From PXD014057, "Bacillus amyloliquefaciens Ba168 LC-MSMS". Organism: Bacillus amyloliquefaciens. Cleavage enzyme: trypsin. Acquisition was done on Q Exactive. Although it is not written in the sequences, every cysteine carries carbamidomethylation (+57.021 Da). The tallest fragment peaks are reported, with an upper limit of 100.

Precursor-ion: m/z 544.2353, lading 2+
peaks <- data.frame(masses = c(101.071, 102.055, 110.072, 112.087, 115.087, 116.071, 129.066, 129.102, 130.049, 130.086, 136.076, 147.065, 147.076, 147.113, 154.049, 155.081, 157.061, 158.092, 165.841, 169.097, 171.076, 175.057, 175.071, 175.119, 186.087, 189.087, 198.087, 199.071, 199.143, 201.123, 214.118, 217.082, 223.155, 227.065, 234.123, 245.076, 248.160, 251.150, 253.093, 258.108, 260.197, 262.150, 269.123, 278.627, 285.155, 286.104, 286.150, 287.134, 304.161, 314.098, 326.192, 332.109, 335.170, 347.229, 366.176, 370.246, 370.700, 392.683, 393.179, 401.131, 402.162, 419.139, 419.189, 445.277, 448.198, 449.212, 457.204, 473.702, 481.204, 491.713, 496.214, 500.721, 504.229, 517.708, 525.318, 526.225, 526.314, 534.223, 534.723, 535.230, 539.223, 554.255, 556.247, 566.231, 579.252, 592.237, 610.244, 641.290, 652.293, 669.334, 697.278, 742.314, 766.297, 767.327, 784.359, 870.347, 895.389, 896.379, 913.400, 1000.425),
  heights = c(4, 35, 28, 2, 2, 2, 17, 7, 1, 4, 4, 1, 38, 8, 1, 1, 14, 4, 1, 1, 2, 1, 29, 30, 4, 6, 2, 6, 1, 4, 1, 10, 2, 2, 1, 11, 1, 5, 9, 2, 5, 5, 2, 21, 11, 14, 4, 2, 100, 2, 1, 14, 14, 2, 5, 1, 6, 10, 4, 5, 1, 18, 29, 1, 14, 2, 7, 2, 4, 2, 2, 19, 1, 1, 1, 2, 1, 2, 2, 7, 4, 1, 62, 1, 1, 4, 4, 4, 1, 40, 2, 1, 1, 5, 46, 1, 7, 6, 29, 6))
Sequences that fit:
1. SSEDLHDER: 0.99
PTMs: none
Chemical formula: C42H66N14O20
Calculated mass: 1086.4578 Da
Error: -1.6 ppm
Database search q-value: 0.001
Order not fixed by the main ion series: none
Fragment assignments:
* 102.055 = imm E
* 110.072 = imm H
* 112.087 = imm R-NH3
* 147.076 = a2
* 157.061 = b2-H2O
* 158.092 = y1-NH3
* 175.071 = b2
* 175.119 = y1
* 189.087 = internal-SE-CO
* 199.071 = internal-SE-H2O
* 217.082 = internal-SE
* 223.155 = internal-LH-CO
* 227.065 = internal-ED-H2O
* 245.076 = internal-ED
* 251.150 = internal-LH
* 253.093 = internal-HD
* 278.627 = y4++
* 286.104 = b3-H2O
* 286.150 = y2-H2O
* 287.134 = y2-NH3
* 304.161 = y2
* 314.098 = internal-SED-H2O
* 332.109 = internal-SED
* 335.170 = y5++
* 366.176 = internal-DLH
* 392.683 = y6++
* 401.131 = b4-H2O
* 402.162 = y3-NH3
* 419.139 = b4
* 419.189 = y3
* 448.198 = y7-H2O++
* 457.204 = y7++
* 481.204 = internal-DLHD
* 491.713 = y8-H2O++
* 500.721 = y8++
* 535.230 = p-H2O++
* 539.223 = y4-NH3
* 556.247 = y4
* 669.334 = y5
* 766.297 = b7-H2O
* 767.327 = y6-NH3
* 784.359 = y6
* 895.389 = y7-H2O
* 896.379 = y7-NH3
* 913.400 = y7
* 1000.425 = y8